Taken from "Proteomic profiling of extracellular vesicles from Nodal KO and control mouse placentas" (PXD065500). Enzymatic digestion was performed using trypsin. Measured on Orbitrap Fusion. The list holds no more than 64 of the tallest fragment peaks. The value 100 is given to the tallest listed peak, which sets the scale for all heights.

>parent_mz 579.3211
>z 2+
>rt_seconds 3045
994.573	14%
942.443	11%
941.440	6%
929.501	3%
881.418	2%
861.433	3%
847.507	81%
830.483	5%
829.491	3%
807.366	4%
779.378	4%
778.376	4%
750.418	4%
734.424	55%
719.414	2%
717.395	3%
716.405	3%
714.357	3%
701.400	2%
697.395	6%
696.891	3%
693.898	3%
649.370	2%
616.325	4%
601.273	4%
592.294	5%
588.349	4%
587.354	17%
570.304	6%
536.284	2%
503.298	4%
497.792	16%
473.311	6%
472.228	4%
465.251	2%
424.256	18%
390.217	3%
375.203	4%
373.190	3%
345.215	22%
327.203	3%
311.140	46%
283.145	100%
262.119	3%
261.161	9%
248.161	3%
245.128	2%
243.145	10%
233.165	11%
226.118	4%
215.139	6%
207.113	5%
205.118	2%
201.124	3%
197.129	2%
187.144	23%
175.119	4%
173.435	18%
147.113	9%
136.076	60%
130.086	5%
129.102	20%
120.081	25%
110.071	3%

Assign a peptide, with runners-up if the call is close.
{"YFLFNKPTK": "very strong"}

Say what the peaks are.
283.145  a2+
847.507  y7+
136.076  Imm-Y
734.424  y6+
311.140  b2+
120.081  Imm-F
345.215  y3+
129.102  y1-H2O+
424.256  y7++
587.354  y5+
497.792  y8++
994.573  y8+
233.165  int. FL-CO
243.145  int. NK
147.113  y1+
261.161  int. FL
473.311  y4+
130.086  y1-NH3+
830.483  y7-NH3+
375.203  int. LFN
588.349  y5+ 13C
503.298  int. LFNK
327.203  y3-H2O+
829.491  y7-H2O+
717.395  y6-NH3+
248.161  y2+
390.217  int. FNK
262.119  int. FN